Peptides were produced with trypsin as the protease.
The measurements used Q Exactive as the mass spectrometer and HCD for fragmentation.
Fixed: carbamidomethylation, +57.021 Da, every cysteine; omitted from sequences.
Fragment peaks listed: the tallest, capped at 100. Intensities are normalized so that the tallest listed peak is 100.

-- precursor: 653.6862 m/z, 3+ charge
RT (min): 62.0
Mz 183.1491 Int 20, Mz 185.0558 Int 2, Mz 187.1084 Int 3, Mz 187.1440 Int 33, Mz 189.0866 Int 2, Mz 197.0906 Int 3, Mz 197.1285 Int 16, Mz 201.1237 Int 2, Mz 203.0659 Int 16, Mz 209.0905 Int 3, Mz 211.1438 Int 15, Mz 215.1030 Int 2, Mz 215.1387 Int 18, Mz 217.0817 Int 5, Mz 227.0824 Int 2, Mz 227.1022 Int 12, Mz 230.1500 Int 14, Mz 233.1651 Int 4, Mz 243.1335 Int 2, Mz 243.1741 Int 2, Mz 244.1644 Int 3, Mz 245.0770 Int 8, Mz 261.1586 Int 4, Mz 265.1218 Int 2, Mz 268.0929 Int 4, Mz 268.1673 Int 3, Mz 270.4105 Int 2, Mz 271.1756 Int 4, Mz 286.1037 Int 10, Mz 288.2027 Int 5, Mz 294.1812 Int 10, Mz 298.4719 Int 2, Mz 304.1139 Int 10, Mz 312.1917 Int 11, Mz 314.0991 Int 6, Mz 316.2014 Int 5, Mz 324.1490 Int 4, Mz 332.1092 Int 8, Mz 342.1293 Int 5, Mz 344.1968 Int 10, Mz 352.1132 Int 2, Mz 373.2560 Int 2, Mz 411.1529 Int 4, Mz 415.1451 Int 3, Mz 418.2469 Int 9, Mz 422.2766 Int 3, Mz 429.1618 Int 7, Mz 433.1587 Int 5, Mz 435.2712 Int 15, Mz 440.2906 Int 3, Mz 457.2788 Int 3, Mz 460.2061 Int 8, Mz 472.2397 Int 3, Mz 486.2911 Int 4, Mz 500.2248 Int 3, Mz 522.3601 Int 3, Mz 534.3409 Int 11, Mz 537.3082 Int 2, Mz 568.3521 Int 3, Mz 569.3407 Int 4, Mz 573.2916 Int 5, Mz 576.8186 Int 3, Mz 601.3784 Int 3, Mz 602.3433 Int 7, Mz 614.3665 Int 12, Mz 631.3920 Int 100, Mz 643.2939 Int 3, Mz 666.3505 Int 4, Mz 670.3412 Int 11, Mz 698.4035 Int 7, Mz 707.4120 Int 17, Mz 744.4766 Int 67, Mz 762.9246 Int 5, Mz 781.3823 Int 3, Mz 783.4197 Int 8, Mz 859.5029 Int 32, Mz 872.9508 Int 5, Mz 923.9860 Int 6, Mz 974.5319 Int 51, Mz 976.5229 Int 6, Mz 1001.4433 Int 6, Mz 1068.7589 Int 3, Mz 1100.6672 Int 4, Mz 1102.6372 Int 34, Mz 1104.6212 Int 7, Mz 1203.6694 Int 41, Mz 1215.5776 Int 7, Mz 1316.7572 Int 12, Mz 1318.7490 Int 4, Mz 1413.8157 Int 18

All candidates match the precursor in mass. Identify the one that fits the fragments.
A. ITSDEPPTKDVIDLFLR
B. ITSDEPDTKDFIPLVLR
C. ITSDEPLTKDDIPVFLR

C, ITSDEPLTKDDIPVFLR.

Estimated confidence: near certain
What each peak is:
288.2027 → y2 +LR
435.2712 → y3 +F
534.3409 → y4 +V
631.3920 → y5 +P
316.2014 → y5++
744.4766 → y6 +I
859.5029 → y7 +D
974.5319 → y8 +D
1102.6372 → y9 +K
1203.6694 → y10 +T
602.3433 → y10++
1316.7572 → y11 +L
1413.8157 → y12 +P
707.4120 → y12++
872.9508 → y15++ +SDE
215.1387 → b2 +IT
643.2939 → b6
1215.5776 → b11
271.1756 → y2-NH3
418.2469 → y3-NH3
614.3665 → y5-NH3
698.4035 → y12-H2O++
762.9246 → y13-H2O++
197.1285 → b2-H2O
187.1440 → a2
183.1491 → int PL-CO
185.0558 → int SD-H2O
189.0866 → int TS
203.0659 → int SD
209.0905 → int EP-H2O
211.1438 → int PL
217.0817 → int DE-CO
227.1022 → int EP
230.1500 → int TK
233.1651 → int FL-CO
245.0770 → int DE
261.1586 → int FL
286.1037 → int TSD-H2O
294.1812 → int PLT-H2O
304.1139 → int TSD
312.1917 → int PLT
314.0991 → int SDE-H2O
332.1092 → int SDE
342.1293 → int DEP
344.1968 → int PVF
429.1618 → int SDEP
433.1587 → int TSDE
457.2788 → int IPVF
460.2061 → int TKDD
472.2397 → int KDDI
670.3412 → int PLTKDD